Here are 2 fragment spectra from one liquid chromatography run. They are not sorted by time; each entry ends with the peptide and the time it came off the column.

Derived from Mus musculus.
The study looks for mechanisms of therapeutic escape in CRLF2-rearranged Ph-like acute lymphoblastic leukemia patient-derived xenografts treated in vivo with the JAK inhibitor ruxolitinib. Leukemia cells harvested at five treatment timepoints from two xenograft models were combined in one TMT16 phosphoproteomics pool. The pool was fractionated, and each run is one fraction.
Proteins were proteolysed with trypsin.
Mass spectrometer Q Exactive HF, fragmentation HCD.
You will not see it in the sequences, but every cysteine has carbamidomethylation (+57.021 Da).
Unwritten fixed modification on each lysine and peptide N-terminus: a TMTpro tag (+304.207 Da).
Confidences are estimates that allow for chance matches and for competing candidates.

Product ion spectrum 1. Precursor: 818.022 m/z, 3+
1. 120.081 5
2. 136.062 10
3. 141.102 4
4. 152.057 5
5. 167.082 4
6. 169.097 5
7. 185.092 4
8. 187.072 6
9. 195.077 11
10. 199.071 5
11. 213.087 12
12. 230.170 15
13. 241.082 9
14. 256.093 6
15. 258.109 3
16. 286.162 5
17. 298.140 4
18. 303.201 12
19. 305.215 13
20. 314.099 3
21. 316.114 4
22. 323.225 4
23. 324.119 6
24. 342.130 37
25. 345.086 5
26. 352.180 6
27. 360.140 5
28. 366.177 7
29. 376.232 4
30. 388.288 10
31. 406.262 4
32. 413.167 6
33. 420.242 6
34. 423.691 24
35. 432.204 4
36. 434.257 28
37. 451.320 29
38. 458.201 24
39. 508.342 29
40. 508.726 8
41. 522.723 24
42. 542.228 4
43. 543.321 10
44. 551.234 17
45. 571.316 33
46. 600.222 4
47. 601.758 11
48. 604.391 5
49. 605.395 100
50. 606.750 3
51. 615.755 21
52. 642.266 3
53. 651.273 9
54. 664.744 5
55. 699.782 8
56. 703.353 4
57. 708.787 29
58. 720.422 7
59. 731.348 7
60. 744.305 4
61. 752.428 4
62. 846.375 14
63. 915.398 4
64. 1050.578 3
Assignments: 605.395 (y3), 571.316 (b2), 451.320 (y1), 508.342 (y2), 708.787 (b10-98(2+)), 434.257 (b1), 423.691 (b4(2+)), 458.201 (b5-98(2+)), 522.723 (b6-98(2+)), 615.755 (b8-98(2+)), 551.234 (b7-98(2+)), 846.375 (b4), 305.215 (tag ion), 303.201 (y3(2+)), 213.087 (int DP), 543.321 (a2), 651.273 (b9-98(2+)), 731.348 (b3), 720.422 (y4), 366.177 (b3(2+)), 187.072 (int EG), 286.162 (b2(2+)), 664.744 (b8(2+)), 120.081 (immonium F), 600.222 (b7(2+)), 406.262 (a1), 915.398 (b5-98), 316.114 (int EGE), 744.305 (b11-98(2+)), 703.353 (a3), 185.092 (int DP-28), 258.109 (int GEA)
Best candidate: EHCDS[Phospho]EGEADAFDPGK (very likely)
Eluted at 44.7 min

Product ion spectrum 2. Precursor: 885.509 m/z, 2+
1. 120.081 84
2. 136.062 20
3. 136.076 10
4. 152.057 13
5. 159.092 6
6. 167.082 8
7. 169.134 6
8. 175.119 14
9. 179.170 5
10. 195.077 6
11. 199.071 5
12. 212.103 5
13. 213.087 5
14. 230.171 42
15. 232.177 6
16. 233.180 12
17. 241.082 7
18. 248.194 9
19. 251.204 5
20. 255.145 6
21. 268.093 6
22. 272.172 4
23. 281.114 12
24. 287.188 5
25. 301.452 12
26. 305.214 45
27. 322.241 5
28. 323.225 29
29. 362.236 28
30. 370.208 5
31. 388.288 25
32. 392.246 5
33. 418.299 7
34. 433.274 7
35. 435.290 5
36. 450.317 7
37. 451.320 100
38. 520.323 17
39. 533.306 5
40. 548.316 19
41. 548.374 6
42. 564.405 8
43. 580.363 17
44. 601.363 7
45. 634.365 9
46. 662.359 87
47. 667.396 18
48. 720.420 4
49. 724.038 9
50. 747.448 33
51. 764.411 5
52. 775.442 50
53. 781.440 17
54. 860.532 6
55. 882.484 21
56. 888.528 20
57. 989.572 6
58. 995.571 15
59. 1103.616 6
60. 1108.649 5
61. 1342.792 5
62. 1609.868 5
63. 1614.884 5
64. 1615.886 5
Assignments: 451.320 (y1), 662.359 (b3), 775.442 (b4), 305.214 (tag ion), 747.448 (a4), 362.236 (b1), 882.484 (y5), 888.528 (b5), 548.316 (b2), 667.396 (y3), 520.323 (a2), 580.363 (y2), 781.440 (y4), 995.571 (y6), 634.365 (a3), 1103.616 (b7), 860.532 (a5), 159.092 (immonium W), 989.572 (b6), 1108.649 (y7), 764.411 (y4-17)
Best candidate: GWNILTNSEK (near certain)
Eluted at 83.0 min